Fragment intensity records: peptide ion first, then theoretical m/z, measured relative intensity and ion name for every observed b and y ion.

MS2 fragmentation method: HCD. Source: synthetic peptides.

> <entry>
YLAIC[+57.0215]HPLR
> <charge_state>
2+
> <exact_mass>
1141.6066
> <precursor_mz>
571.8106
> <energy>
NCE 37
Ion m/z | Height % | label
--- | --- | ---
175.1190 | 18 | y1
261.6610 | 4 | y4^2
277.1547 | 59 | b2
288.2030 | 3 | y2
341.6763 | 13 | y5^2
348.1918 | 23 | b3
385.2558 | 41 | y3
398.2184 | 8 | y6^2
433.7369 | 13 | y7^2
490.2789 | 6 | y8^2
522.3147 | 30 | y4
682.3453 | 60 | y5
795.4294 | 38 | y6
866.4665 | 100 | y7
979.5506 | 11 | y8
$$$$

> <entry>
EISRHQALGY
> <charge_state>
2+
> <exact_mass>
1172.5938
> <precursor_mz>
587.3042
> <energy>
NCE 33
Ion m/z | Height % | label
--- | --- | ---
182.0812 | 20 | y1
239.1026 | 24 | y2
243.1339 | 3 | b2
312.1666 | 2 | b5^2
352.1867 | 6 | y3
376.1959 | 68 | b6^2
411.7145 | 100 | b7^2
423.2238 | 2 | y4
466.2408 | 2 | y8^2
468.2565 | 21 | b8^2
486.2671 | 11 | b4
496.7672 | 18 | b9^2
623.3260 | 25 | b5
688.3413 | 1 | y6
751.3846 | 16 | b6
822.4217 | 26 | b7
844.4424 | 3 | y7
931.4744 | 23 | y8
935.5057 | 9 | b8
992.5272 | 7 | b9
$$$$

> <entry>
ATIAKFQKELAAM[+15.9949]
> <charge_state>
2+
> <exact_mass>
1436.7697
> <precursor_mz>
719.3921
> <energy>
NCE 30
Ion m/z | Height % | label
--- | --- | ---
166.0532 | 100 | y1
173.0921 | 43 | b2
237.0903 | 97 | y2
286.1761 | 40 | b3
308.1275 | 47 | y3
357.2133 | 36 | b4
485.3082 | 30 | b5
541.2892 | 21 | y9^2
565.8320 | 29 | b10^2
576.8077 | 19 | y10^2
601.3506 | 28 | b11^2
632.3766 | 29 | b6
633.3497 | 21 | y11^2
636.8691 | 32 | b12^2
678.3491 | 34 | y6
806.4077 | 15 | y7
953.4761 | 74 | y8
1017.5728 | 18 | b9
1081.5710 | 33 | y9
1130.6569 | 22 | b10
1152.6082 | 26 | y10
1201.6940 | 41 | b11
1272.7311 | 28 | b12
$$$$

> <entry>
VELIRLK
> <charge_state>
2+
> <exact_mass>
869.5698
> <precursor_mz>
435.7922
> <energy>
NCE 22
Ion m/z | Height % | label
--- | --- | ---
147.1128 | 4 | y1
229.1183 | 66 | b2
260.1969 | 2 | y2
321.7367 | 19 | y5^2
342.2024 | 9 | b3
386.2580 | 20 | y6^2
416.2980 | 9 | y3
529.3820 | 24 | y4
611.3875 | 3 | b5
642.4661 | 100 | y5
724.4716 | 6 | b6
771.5087 | 30 | y6
$$$$

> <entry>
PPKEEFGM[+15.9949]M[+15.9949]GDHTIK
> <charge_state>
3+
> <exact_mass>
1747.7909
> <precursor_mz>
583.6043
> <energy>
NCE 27
Ion m/z | Height % | label
--- | --- | ---
147.1128 | 47 | y1
260.1969 | 21 | y2
323.2078 | 7 | b3
361.2445 | 21 | y3
409.1973 | 21 | y7^2
466.7128 | 9 | b8^2
482.7150 | 7 | y8^2
498.3035 | 22 | y4
511.2257 | 20 | y9^2
540.2305 | 9 | b9^2
581.2930 | 8 | b5
626.2546 | 26 | b11^2
670.3519 | 58 | y6
694.7841 | 19 | b12^2
713.8025 | 18 | y12^2
728.3614 | 17 | b6
745.3079 | 39 | b13^2
777.8500 | 28 | y13^2
785.3828 | 30 | b7
801.8500 | 48 | b14^2
817.3873 | 41 | y7
826.3763 | 100 | y14^2
932.4182 | 9 | b8
$$$$

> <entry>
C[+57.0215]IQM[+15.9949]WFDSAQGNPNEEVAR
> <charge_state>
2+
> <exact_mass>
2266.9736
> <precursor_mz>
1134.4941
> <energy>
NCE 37
Ion m/z | Height % | label
--- | --- | ---
175.1190 | 32 | y1
246.1561 | 26 | y2
274.1220 | 30 | b2
345.2245 | 18 | y3
402.1806 | 48 | b3
474.2671 | 21 | y4
735.2953 | 19 | b5
814.4053 | 100 | y7
928.4483 | 19 | y8
985.4697 | 46 | y9
1113.5283 | 22 | y10
1184.5654 | 24 | y11
1271.5974 | 65 | y12
1386.6244 | 39 | y13
1533.6929 | 37 | y14
$$$$

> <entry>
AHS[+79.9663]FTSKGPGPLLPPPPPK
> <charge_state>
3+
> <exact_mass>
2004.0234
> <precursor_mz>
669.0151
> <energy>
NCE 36
Ion m/z | Height % | label
--- | --- | ---
147.1128 | 19 | y1
209.1033 | 74 | b2
244.1656 | 34 | y2
316.6920 | 11 | y6^2
341.2183 | 75 | y3
376.1017 | 7 | b3
438.2711 | 75 | y4
478.3024 | 3 | y9^2
525.7239 | 5 | b10^2
535.3239 | 47 | y5
574.2502 | 6 | b11^2
630.7923 | 47 | b12^2
632.3766 | 65 | y6
687.3343 | 100 | b13^2
711.2498 | 3 | b6
735.8607 | 6 | b14^2
745.4607 | 7 | y7
955.5975 | 5 | y9
1109.6718 | 5 | y11
1166.6932 | 4 | y12
$$$$

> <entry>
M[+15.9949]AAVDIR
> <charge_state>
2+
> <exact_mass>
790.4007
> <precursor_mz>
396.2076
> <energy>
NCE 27
Ion m/z | Height % | label
--- | --- | ---
175.1190 | 6 | y1
219.0798 | 23 | b2
288.2030 | 100 | y2
290.1169 | 12 | b3
389.1853 | 2 | b4
403.2299 | 21 | y3
502.2984 | 18 | y4
504.2122 | 2 | b5
573.3355 | 40 | y5
644.3726 | 16 | y6
$$$$

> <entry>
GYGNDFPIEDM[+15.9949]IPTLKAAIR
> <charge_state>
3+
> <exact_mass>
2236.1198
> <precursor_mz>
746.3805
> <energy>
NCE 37
Ion m/z | Height % | label
--- | --- | ---
175.1190 | 10 | y1
221.0921 | 13 | b2
278.1135 | 4 | b3
288.2030 | 2 | y2
359.2401 | 5 | y3
430.2773 | 9 | y4
435.2820 | 11 | y8^2
491.8240 | 1 | y9^2
507.1834 | 6 | b5
558.3722 | 8 | y5
565.3417 | 3 | y10^2
622.8552 | 2 | y11^2
671.4563 | 6 | y6
743.9185 | 3 | y13^2
772.5040 | 6 | y7
792.4449 | 12 | y14^2
865.9791 | 2 | y15^2
869.5567 | 100 | y8
982.6407 | 9 | y9
1129.6761 | 2 | y10
1244.7031 | 4 | y11
1373.7457 | 4 | y12
$$$$

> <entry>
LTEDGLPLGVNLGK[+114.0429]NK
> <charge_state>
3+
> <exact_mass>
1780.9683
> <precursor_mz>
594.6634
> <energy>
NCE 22
Ion m/z | Height % | label
--- | --- | ---
147.1128 | 9 | y1
215.1390 | 31 | b2
261.1557 | 11 | y2
337.2032 | 5 | y5^2
344.1816 | 4 | b3
394.2247 | 16 | y6^2
459.2086 | 5 | b4
472.2696 | 7 | y8^2
560.3151 | 46 | y4
577.3380 | 41 | y10^2
629.3141 | 15 | b6
633.8801 | 9 | y11^2
662.3908 | 7 | y12^2
673.3992 | 14 | y5
719.9042 | 29 | y13^2
761.4172 | 10 | b14^2
784.4255 | 100 | y14^2
787.4421 | 33 | y6
834.9494 | 36 | y15^2
896.4724 | 16 | b9
943.5320 | 10 | y8
995.5408 | 6 | b10
$$$$